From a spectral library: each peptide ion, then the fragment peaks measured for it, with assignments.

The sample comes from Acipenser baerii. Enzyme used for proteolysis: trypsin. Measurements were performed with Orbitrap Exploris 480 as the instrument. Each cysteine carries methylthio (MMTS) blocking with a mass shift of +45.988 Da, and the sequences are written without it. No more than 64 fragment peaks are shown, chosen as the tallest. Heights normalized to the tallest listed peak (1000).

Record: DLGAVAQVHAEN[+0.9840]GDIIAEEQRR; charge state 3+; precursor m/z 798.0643
1593.7909=1000
1576.7939=402
129.1002=358
1638.7871=353 "y14"
219.1353=324
1936.9532=308 "y17"
159.1089=305
1186.6204=280 "y10"
120.0816=273
1530.8060=255
175.1166=204 "y1"
187.1175=193
1737.8403=178 "y15"
201.1192=174
2203.8899=147
853.3688=147
1501.7207=141 "y13"
286.1404=127 "b3"
2164.0881=125 "y20"
1847.8855=120 "y16-18"
357.1773=112 "b4"
2056.7859=111
1367.6847=111
1941.7903=109
807.4525=104
722.3405=103
637.3046=102
1301.6617=102 "y11"
147.1126=102
779.3835=101
1366.6967=101
136.0757=101
1865.9204=87 "y16"
185.1277=84
2203.8799=84
966.4509=82
130.0740=81
183.1213=78
1620.7728=75 "y14-18"
1513.7759=73
244.1238=70
1465.7407=65
1237.6598=64
1430.6786=64 "y12"
457.2299=64
240.1254=61
304.1624=61
173.1163=60
949.4833=56
171.0934=56
1479.6775=56
169.1115=51
284.1529=49
258.1281=48
679.3289=48
1217.6278=48
920.5328=47
928.3978=46
1096.4382=45
1310.5770=43
112.0809=43
157.1251=43
226.1185=42
1163.5531=40
How sure: probable, 95%

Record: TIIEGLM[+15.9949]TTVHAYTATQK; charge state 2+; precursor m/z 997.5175
187.1400=1000
215.1387=950 "b2"
919.4645=679 "y8"
1303.6713=554 "y12-64"
129.0993=551
1367.6666=489 "y12"
1220.6248=474 "y11"
1779.8954=394 "y16"
782.4037=357 "y7"
1119.5790=355 "y10"
1930.0095=347
1537.7629=345 "y14"
147.1102=344 "y1"
571.1804=329
1473.7683=310 "y14-64"
1537.7760=299
1018.5370=284 "y9"
110.0714=276 "imm(H)"
979.3932=272
711.3685=271 "y6"
1666.8107=251 "y15"
1715.8959=226 "y16-64"
271.1441=223
175.1165=222
130.0776=220
376.2195=220 "y3"
120.0809=218
275.1495=206
300.1557=191 "int. IEG"
1666.8296=189
496.2826=186 "b5-18"
934.4852=185
243.1339=181 "int. IE"
258.1398=179
514.2826=179 "b5"
548.3096=178 "y5"
720.2090=177
502.1550=174
1602.8029=173
447.2389=171
328.2224=167 "b3"
1975.9467=166
1602.8134=166 "y15-64"
589.1884=156
1473.7584=151
969.4415=151
1648.7991=150 "y15-18"
771.3189=144
159.0940=138
1202.5922=131
1911.9735=125
1583.7947=122
754.3066=120
383.1929=117
1459.8060=113
227.1335=112
199.1306=111
173.1138=110
1416.7540=104 "y13-64"
169.1238=103
884.3709=102
260.1988=101
409.1943=100
1283.6633=99 "b12"
How sure: secure, 99%

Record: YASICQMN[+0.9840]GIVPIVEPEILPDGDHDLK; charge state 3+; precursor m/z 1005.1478
896.4108=1000 "y8"
1348.6746=866 "y12"
1009.4958=278 "y9"
227.1029=247 "int. EP"
183.1483=229 "int. PI-28"
1227.5203=228 "b11"
340.1865=206 "int. PEI"
211.1439=201 "int. PI"
684.3326=193 "y6"
439.2550=185 "int. PIVE"
1786.9188=171 "y16"
1128.4510=148 "b10"
310.2092=147
1122.5800=140 "y10"
2008.9893=140
1477.7167=140 "y13"
512.2805=133 "y4"
750.3038=127
637.2260=123
1990.9203=115
878.3990=107 "y8-18"
304.1282=102 "b3-18"
1576.7828=102 "y14"
136.0757=98 "imm(Y)"
1459.7064=92 "y13-18"
595.3268=87
235.1091=85 "b2"
322.1393=83 "b3"
1330.6593=81 "y12-18"
1089.4843=79
1209.5081=76 "b11-18"
453.2564=74
129.0990=69
1015.3654=66 "b9"
1251.6217=63 "y11"
694.2625=62 "b6-18"
207.1141=58 "a2"
1202.5702=57
1926.9321=54
991.4725=53
278.0627=53 "int. CQ"
173.1295=51 "int. SI-28"
1110.4369=51 "b10-18"
110.0706=50 "imm(H)"
260.1885=48
665.3469=47 "int. PIVEPE"
423.2282=47
425.2342=45
843.3173=45 "b7"
229.1205=45 "int. VE"
799.3589=44 "y7"
338.1389=44
286.1407=44 "int. N[+0.9840]GI"
589.3636=43
239.1556=43
538.2752=41
385.1886=41
411.2607=40
793.3036=37
147.1127=37 "y1"
201.1234=36 "int. SI"
974.4474=34
522.1932=33 "int. PDGDH"
863.3786=32
How sure: probable, 95%